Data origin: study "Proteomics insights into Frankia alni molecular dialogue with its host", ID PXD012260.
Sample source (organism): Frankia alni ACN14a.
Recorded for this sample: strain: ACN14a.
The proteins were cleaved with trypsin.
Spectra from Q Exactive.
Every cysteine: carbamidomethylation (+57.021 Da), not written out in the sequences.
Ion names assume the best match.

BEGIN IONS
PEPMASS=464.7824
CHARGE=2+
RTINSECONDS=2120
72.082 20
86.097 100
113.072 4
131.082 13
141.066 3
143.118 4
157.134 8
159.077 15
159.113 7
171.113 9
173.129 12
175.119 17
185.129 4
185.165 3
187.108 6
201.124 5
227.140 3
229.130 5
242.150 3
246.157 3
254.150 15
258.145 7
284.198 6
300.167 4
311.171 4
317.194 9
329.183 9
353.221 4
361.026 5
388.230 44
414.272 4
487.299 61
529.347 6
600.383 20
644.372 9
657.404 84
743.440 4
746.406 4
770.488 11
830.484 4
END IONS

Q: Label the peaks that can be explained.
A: {"y1": 175.12, "y2": 246.16, "y3": 317.19, "y4": 388.23, "y5": 487.30, "y6": 600.38, "y7": 657.40, "y8": 770.49, "b2": 159.08, "b4": 329.18, "y2-NH3": 229.13, "y3-NH3": 300.17, "b2-H2O": 141.07, "b3-H2O": 254.15, "b4-H2O": 311.17, "a2": 131.08, "int. LG-CO": 143.12, "int. LG": 171.11, "int. SL-CO": 173.13, "int. SL": 201.12, "int. VAA": 242.15, "int. SLG": 258.15, "int. LGL": 284.20, "V immonium": 72.08, "L/I immonium": 86.10}

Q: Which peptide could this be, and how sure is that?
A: ASLGLVAAAR, probability 0.99

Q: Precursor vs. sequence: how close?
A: That is an error of +0.1 ppm, since the calculated m/z is 464.7824.